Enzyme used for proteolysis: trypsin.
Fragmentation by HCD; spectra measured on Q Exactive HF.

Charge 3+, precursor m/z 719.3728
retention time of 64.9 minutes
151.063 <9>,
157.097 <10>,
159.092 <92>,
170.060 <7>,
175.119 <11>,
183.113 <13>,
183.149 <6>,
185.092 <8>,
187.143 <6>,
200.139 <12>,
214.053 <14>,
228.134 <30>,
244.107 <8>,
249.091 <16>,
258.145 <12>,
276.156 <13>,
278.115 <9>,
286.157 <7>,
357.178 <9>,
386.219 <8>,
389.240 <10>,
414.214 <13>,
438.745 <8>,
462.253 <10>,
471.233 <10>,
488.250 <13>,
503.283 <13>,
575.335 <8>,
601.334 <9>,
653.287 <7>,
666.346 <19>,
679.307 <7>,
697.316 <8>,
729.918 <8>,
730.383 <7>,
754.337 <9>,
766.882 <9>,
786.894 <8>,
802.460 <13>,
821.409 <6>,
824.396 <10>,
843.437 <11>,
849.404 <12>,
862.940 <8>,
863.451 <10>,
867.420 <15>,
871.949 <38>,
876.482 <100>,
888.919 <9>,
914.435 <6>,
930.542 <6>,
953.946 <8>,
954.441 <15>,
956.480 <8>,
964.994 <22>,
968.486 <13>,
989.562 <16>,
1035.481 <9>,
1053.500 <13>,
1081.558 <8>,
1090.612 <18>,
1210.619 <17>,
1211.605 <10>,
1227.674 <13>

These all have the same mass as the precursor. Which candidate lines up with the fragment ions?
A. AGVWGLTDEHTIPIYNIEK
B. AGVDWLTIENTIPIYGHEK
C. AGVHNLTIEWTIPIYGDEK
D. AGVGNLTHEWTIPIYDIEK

Best fit: A

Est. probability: 99%
Fragment ions: 157.097 (int. GV), 159.092 (immonium W), 200.139 (a3+), 228.134 (b3+), 244.107 (int. WG), 258.145 (y2-H2O+), 276.156 (y2+), 278.115 (int. YN), 286.157 (int. VW), 357.178 (int. NIE), 386.219 (a4+), 389.240 (y3+), 414.214 (b4+), 438.745 (y7++), 471.233 (b5+), 488.250 (int. PIYN), 503.283 (y4+), 601.334 (int. PIYNI), 666.346 (y5+), 786.894 (y13++), 843.437 (y14++), 862.940 (y15-H2O++), 871.949 (y15++), 876.482 (y7+), 956.480 (y16-NH3++), 964.994 (y16++), 989.562 (y8+), 1090.612 (y9+), 1227.674 (y10+)